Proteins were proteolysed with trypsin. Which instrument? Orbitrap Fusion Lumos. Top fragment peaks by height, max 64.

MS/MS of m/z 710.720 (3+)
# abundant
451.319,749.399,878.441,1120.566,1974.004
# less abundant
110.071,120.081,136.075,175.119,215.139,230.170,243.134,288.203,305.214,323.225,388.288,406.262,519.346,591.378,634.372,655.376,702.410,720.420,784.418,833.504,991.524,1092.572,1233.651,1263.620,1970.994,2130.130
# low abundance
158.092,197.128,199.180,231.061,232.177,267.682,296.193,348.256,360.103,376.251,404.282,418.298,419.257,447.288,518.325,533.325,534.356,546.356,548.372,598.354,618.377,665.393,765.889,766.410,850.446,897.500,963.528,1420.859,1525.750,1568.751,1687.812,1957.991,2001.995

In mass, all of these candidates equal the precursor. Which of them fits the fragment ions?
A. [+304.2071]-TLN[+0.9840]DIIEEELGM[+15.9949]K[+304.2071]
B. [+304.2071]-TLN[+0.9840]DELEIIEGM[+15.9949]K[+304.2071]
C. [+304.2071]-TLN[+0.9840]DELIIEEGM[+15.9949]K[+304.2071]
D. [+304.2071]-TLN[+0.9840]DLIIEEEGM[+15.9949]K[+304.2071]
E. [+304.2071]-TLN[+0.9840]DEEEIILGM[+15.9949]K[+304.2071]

B
Counting the matched b and y ions gives 9 for A, 13 for B, 10 for C, 8 for D and 8 for E.

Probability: 99%
Fragment matches: 215.139 [int. EL-CO]; 231.061 [int. N[+0.9840]D]; 243.134 [int. EL]; 305.214 [cleaved tag]; 360.103 [int. N[+0.9840]DE]; 406.262 [b1]; 451.319 [y1]; 519.346 [b2]; 534.356 [y2-CH4SO]; 591.378 [y3-CH4SO]; 598.354 [y2]; 634.372 [b3]; 655.376 [y3]; 720.420 [y4-CH4SO]; 749.399 [b4]; 766.410 [y4-H2O]; 784.418 [y4]; 833.504 [y5-CH4SO]; 850.446 [a5]; 878.441 [b5]; 897.500 [y5]; 963.528 [a6]; 991.524 [b6]; 1092.572 [a7]; 1120.566 [b7]; 1233.651 [b8]